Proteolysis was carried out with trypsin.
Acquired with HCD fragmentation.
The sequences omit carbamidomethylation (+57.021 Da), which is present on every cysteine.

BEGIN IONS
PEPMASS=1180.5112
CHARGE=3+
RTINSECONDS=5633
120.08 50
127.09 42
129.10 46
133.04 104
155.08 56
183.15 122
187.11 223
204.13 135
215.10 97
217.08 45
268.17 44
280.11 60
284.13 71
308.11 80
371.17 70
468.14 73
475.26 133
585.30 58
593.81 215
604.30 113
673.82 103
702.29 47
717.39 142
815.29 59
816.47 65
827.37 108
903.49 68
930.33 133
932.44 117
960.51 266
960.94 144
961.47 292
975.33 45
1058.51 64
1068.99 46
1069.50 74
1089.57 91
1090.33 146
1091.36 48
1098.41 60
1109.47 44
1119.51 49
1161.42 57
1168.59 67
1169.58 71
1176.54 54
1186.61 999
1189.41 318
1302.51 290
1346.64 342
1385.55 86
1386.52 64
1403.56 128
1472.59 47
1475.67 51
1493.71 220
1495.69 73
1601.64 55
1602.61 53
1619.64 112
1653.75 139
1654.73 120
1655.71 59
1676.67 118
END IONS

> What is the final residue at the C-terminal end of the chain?
K = lysine.

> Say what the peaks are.
204.13 (y2 +GK), 475.26 (y4 +RD), 604.30 (y5 +E), 717.39 (y6 +L), 816.47 (y7 +V), 903.49 (y8 +S), 960.51 (y9 +G), 1186.61 (y11 +PE), 593.81 (y11 2+), 1346.64 (y12 +C), 673.82 (y12 2+), 1493.71 (y13 +F), 1653.75 (y14 +C), 827.37 (y14 2+), 932.44 (y16 2+ +PL), 960.94 (y17 2+ +G), 1068.99 (y19 2+ +SE), 1119.51 (y20 2+ +T), 215.10 (b2 +N(+0.98)V), 815.29 (b7), 930.33 (b8 +D), 1189.41 (b10 +CV), 1302.51 (b11 +L), 1403.56 (b12 +T), 702.29 (b12 2+), 1619.64 (b14 +SE), 1676.67 (b15 +G), 129.10 (y1-H2O), 1168.59 (y11-H2O), 1169.58 (y11-NH3), 585.30 (y11-NH3 2+), 284.13 (b3-H2O), 1385.55 (b12-H2O), 1386.52 (b12-NH3), 1472.59 (b13-H2O), 1601.64 (b14-H2O), 1602.61 (b14-NH3), 187.11 (a2), 127.09 (int GP-CO), 155.08 (int GP), 217.08 (int SE), 268.17 (int GPL), 280.11 (int CF-CO), 308.11 (int CF), 468.14 (int CFC), 120.08 (F immonium), 133.04 (C(cam) immonium), 1069.50 (y19 2+ isotope)

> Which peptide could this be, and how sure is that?
- N(+0.98)VSECSHDCVLTSEGPLCFCPEGSVLERDGK | 0.98

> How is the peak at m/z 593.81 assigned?
Ion: y11 2+. m/z: 593.81. Corresponds to the last 11 residues (PEGSVLERDGK), charge 2+.

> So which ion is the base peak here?
That peak, m/z 1186.61, is y11: the last 11 residues (PEGSVLERDGK), charge 1+.

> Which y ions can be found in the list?
y2, y4, y5, y6, y7, y8, y9, y11, y12, y13, y14, y16, y17, y19 and y20.